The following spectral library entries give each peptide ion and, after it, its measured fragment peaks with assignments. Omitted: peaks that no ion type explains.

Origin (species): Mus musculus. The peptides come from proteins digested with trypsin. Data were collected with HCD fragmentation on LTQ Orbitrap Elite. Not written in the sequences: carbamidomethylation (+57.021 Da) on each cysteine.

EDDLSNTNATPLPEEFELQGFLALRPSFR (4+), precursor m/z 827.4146
120.08	11	imm(F)
175.12	11	y1
183.15	26	int. PL-CO
199.11	15	int. TP
201.12	7	int. LS
211.14	11	int. PL
216.10	8	int. NT
227.07	6	b2-H2O
227.10	25	int. PE
342.09	12	b3-H2O
356.14	18	int. PEE
360.10	11	b3
455.17	8	b4-H2O
506.27	10	y4
542.20	5	b5-H2O
582.34	12	y10(2+)
632.25	5	int. PEEFE
646.36	15	y11(2+)
679.36	27	y17(3+)
702.91	22	y12(2+)
757.29	7	b7-H2O
767.43	19	y13(2+)
840.96	25	y14(2+)
896.48	5	y15-H2O(2+)
905.48	28	y15(2+)
942.37	5	b9-H2O
943.36	5	b9-NH3
960.38	5	b9
970.00	15	y16(2+)
1010.02	5	y17-NH3(2+)
1018.53	100	y17(2+)
1043.42	9	b10-H2O
1075.07	6	y18(2+)
1123.60	61	y19(2+)
1174.13	4	y20(2+)
1174.62	7	y20(2+) 13C
P(correct): 99%

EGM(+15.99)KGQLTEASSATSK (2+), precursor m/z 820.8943
129.10	75	y1-H2O
147.11	32	y1
234.15	39	y2
316.10	27	b3-H2O
334.10	23	b3
335.19	36	y3
389.20	66	y4-NH3
493.27	27	y5
552.79	25	y11-H2O(2+)
580.30	28	y6
651.33	25	y7
654.35	29	y13(2+)
780.39	96	y8
788.90	95	precursor-CH4SO(2+)
811.89	100	precursor-H2O(2+)
861.41	24	b8
881.42	56	y9
994.50	31	y10
1105.55	29	y11-NH3
1179.59	65	y12
P(correct): 99%